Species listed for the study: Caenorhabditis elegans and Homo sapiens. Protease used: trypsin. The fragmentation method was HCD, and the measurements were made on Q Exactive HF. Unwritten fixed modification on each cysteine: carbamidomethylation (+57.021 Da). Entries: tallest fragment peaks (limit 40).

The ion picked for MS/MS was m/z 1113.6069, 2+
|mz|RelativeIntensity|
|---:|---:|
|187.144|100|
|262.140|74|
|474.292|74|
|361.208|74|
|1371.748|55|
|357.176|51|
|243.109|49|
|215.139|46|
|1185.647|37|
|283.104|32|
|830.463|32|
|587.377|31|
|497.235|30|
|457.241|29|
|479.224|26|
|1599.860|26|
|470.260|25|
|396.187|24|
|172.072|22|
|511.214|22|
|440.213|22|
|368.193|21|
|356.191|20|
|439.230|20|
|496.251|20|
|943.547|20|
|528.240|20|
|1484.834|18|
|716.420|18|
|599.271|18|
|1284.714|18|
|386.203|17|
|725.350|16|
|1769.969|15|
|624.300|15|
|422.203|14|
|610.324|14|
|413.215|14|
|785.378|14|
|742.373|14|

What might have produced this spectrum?
TIGNAGLDISVNQLNEIIVDK (0.99)

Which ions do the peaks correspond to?
- 172.072: int(GN)
- 187.144: a2
- 215.139: b2
- 243.109: int(NQ)
- 262.140: y2
- 356.191: int(NQL)
- 357.176: int(LNE)
- 361.208: y3
- 368.193: b4-H2O
- 386.203: b4
- 439.230: b5-H2O
- 440.213: b5-NH3
- 457.241: b5
- 470.260: int(LNEI)
- 474.292: y4
- 496.251: b6-H2O
- 497.235: b6-NH3
- 587.377: y5
- 610.324: b7-NH3
- 716.420: y6
- 725.350: b8-NH3
- 742.373: b8
- 830.463: y7
- 943.547: y8
- 1185.647: y10
- 1284.714: y11
- 1371.748: y12
- 1484.834: y13
- 1599.860: y14
- 1769.969: y16